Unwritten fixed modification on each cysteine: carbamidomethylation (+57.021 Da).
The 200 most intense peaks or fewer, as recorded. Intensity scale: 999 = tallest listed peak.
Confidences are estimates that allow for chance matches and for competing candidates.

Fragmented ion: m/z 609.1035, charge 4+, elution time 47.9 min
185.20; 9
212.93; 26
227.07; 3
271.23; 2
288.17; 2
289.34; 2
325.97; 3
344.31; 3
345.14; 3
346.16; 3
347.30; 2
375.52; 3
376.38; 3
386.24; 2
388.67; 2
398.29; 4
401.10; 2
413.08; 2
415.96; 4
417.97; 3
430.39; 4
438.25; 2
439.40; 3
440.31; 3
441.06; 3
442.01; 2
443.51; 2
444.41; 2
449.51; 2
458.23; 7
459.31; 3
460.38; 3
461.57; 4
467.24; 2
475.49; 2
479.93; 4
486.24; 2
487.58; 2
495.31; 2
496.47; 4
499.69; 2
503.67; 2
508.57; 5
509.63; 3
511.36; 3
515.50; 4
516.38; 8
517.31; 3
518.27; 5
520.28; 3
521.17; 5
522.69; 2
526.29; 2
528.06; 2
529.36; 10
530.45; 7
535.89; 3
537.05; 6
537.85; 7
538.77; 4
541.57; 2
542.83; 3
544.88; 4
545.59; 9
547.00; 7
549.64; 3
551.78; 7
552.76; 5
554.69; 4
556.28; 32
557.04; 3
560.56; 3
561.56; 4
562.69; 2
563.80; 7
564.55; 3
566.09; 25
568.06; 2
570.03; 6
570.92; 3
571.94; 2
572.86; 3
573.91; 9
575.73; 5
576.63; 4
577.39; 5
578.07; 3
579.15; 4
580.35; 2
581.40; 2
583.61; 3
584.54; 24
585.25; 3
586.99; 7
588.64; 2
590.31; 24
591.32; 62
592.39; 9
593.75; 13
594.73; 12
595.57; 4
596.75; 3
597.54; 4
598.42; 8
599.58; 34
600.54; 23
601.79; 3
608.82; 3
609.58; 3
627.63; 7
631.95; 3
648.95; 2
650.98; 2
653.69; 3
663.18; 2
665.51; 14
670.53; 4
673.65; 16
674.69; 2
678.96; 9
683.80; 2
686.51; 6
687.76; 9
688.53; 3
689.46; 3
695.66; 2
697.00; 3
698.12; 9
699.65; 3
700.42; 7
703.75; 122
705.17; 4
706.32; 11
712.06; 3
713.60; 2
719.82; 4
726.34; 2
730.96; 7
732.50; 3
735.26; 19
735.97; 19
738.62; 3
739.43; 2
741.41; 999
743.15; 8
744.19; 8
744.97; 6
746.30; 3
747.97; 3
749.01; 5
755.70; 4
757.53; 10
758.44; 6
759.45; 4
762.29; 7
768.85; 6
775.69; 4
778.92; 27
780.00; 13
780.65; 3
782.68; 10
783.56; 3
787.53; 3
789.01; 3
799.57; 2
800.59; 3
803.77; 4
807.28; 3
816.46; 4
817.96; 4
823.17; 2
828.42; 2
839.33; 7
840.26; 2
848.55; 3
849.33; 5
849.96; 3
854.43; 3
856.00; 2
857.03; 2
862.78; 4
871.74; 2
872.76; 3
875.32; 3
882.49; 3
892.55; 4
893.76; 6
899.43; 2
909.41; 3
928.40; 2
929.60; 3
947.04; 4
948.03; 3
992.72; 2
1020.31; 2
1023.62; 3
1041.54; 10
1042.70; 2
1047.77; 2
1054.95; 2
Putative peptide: VILNNAIHVNPQGAVGLAQVLHR (90%)
Mods: none | Elemental formula: C108H181N35O29 | Calculated mass: 2432.3764 Da | Precursor error: +3.5 ppm | Matched intensity: 54% | Backbone bonds with an ion: 4 of 22 | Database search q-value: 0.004 | Protein: Clathrin heavy chain (Tb10.70.0830, Q38B01) | Position in protein: 518-540 | Species: Trypanosoma brucei | Neutral mass: 2432.385 Da | Residues the ladder does not order: N4-I7, H8-R23
Fragment assignments: 566.09: y16+++, 584.54: b11-H2O++, 703.75: y20+++, 741.41: y21+++, 778.92: y22+++

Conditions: The sample is from Trypanosoma brucei. The sample: material: bloodstream-form cells, affinity-purified protein complexes; extract: tandem affinity purification eluate. Cleavage enzyme: trypsin. Recorded with CID fragmentation (instrument: LTQ Orbitrap). Fragment m/z values are accurate only to about 0.5.